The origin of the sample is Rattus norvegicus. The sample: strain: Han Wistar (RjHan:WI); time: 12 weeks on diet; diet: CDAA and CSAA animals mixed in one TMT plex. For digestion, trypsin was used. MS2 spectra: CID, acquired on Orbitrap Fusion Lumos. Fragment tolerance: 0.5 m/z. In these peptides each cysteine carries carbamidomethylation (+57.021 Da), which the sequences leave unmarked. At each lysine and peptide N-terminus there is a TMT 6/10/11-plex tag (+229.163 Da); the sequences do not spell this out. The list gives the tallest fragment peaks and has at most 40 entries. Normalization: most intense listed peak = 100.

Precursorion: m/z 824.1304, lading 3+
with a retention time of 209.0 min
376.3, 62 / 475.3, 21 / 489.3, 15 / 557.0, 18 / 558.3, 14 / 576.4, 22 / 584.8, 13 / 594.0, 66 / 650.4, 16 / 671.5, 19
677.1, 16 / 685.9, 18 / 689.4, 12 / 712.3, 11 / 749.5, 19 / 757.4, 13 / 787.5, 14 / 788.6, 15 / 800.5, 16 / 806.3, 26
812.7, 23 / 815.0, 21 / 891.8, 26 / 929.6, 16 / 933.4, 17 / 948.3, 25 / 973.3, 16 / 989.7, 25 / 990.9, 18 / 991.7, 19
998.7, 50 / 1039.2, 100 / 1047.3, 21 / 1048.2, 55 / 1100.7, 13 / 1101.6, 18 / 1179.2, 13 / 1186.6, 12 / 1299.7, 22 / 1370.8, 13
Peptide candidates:
1) LISLTDENALAGNEE(-18.01)LTVK [75%]
2) LISLTDENALAGNE(-18.01)ELTVK [10%]
Protein: Endoplasmin (Hsp90b1, Q66HD0) | Location: 117-135 | Species: Rattus norvegicus | Measured neutral mass: 2469.369 Da
Fragment assignments, taking the likeliest candidate:
y1 376.3
y2 475.3
y3 576.4
y4 689.4
y5 800.5
y6 929.6
y8 1100.7
b5 757.4
b9 1186.6
b9²⁺ 594.0
b10 1299.7
b10²⁺ 650.4
b11 1370.8
b11²⁺ 685.9
b15²⁺ 891.8
b16²⁺ 948.3
b17²⁺ 998.7
b18²⁺ 1048.2
y4-H2O 671.5
b9-H2O²⁺ 584.8
b17-H2O²⁺ 989.7
b18-H2O²⁺ 1039.2
y3-H2O or b8²⁺ 558.3